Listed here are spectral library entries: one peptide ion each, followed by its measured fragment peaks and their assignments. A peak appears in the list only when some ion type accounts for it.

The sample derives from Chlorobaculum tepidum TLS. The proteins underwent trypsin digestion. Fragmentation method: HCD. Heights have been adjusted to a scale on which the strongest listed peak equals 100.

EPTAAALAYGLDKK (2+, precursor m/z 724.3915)
[
185.128  23 (internal-AL)
199.107  27 (a2)
209.092  29 (b2-H2O)
244.129  53 (internal-DK)
275.208  91 (y2)
292.129  41 (internal-AYG)
310.140  48 (b3-H2O)
315.167  17 (internal-TAAA)
381.177  100 (b4-H2O)
390.235  26 (y3)
449.205  27 (internal-YGLD)
452.214  96 (b5-H2O)
523.251  57 (b6-H2O)
560.341  38 (y5)
636.336  20 (b7-H2O)
659.872  19 (y13^2+)
715.390  26 (precursor-H2O^2+)
794.440  97 (y7)
907.526  95 (y8)
978.561  99 (y9)
1049.600  85 (y10)
1221.688  25 (y12)
]
Estimated confidence: 0.99

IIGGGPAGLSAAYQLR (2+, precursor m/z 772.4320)
[
199.180  61 (a2)
212.103  6 (internal-GGP)
226.119  18 (internal-GPA)
227.175  13 (b2)
228.134  6 (internal-IGG)
230.113  4 (internal-SAA)
269.125  4 (internal-GGGP)
271.177  5 (y2-NH3)
283.140  5 (internal-GGPA)
285.156  11 (internal-IGGG)
288.203  9 (y2)
292.129  6 (internal-YQ)
339.204  8 (internal-PAGL)
399.235  4 (y3-NH3)
416.262  10 (y3)
562.298  4 (y4-NH3)
573.819  5 (y11^2+)
579.325  11 (y4)
650.362  17 (y5)
721.399  20 (y6)
808.431  100 (y7)
921.516  27 (y8)
978.536  77 (y9)
1049.574  24 (y10)
1129.606  4 (y11-NH3)
1146.625  38 (y11)
1203.647  15 (y12)
1260.667  13 (y13)
1299.683  3 (y14-H2O)
1317.690  78 (y14)
]
Estimated confidence: 0.99